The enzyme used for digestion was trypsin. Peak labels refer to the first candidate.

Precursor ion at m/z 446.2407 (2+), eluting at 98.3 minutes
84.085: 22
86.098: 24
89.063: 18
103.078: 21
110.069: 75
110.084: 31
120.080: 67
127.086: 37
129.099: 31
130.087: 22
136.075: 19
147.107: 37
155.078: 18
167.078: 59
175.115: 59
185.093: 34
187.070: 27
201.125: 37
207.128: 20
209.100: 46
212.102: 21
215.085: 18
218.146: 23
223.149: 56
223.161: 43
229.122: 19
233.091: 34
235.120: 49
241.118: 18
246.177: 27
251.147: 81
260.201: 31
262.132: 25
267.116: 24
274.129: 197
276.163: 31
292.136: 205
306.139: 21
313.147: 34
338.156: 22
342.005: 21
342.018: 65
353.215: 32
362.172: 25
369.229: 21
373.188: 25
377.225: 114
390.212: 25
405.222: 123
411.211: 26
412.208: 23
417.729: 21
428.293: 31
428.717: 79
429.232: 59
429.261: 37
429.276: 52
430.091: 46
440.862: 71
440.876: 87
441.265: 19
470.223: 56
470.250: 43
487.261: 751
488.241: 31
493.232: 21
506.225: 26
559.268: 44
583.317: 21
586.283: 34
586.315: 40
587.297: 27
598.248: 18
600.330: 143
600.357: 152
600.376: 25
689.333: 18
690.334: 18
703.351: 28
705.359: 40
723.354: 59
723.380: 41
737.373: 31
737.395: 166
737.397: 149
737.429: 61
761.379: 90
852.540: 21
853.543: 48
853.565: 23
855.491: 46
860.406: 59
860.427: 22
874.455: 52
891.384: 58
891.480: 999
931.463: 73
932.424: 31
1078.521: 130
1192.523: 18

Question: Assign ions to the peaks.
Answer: 175.115 (y1 +R), 276.163 (y2 +T), 390.212 (y3 +N), 487.261 (y4 +P), 600.357 (y5 +L), 737.397 (y6 +H), 417.729 (y7²⁺ +P), 155.078 (b2 +GP), 292.136 (b3 +H), 405.222 (b4 +L), 373.188 (y3-NH3), 583.317 (y5-NH3), 274.129 (b3-H2O), 127.086 (a2), 377.225 (a4), 891.480 (p), 313.147 (PNT internal), 86.098 (immonium L/I), 110.069 (immonium H)

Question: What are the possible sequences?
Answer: GPHLPNTR (99%)